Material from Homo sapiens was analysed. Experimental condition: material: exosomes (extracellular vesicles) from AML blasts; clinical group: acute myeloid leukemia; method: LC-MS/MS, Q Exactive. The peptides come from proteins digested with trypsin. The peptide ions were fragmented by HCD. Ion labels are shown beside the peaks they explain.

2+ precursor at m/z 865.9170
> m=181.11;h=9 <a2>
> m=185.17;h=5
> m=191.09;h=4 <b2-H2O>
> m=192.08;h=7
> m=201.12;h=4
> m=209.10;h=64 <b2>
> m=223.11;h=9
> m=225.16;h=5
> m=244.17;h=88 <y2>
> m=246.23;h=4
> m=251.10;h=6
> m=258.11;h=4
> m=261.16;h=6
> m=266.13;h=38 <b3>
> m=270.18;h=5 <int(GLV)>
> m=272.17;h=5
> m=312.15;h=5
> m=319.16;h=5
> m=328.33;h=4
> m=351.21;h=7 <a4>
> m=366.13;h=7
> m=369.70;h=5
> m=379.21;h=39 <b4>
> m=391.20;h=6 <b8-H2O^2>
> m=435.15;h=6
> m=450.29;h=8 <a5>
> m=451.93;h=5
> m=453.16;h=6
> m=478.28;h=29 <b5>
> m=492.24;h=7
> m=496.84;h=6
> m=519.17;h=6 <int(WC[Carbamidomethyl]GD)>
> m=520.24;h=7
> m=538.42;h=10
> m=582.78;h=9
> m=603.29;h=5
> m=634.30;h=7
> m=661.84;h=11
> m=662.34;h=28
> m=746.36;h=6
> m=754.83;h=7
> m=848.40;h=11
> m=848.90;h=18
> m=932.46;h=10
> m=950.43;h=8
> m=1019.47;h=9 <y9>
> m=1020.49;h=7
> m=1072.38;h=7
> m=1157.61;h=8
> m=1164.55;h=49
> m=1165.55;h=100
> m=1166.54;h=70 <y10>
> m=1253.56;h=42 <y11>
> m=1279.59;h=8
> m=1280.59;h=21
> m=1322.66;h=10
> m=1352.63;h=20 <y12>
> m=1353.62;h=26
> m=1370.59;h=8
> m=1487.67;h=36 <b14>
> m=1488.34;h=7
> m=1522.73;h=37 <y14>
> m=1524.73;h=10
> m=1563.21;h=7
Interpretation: AHGLVSFSGLWC[Carbamidomethyl]GDPK
ID confidence: 0.90
Modifications: carbamidomethylation on C12
Chemical formula: C78H115N21O22S
Calculated mass: 1729.8246 Da
Cleavages seen: 7 of 15
From protein: Serine protease 57 (PRSS57, Q6UWY2)
Residues: 228-243
Species: Homo sapiens
Precursor neutral mass: 1729.819 Da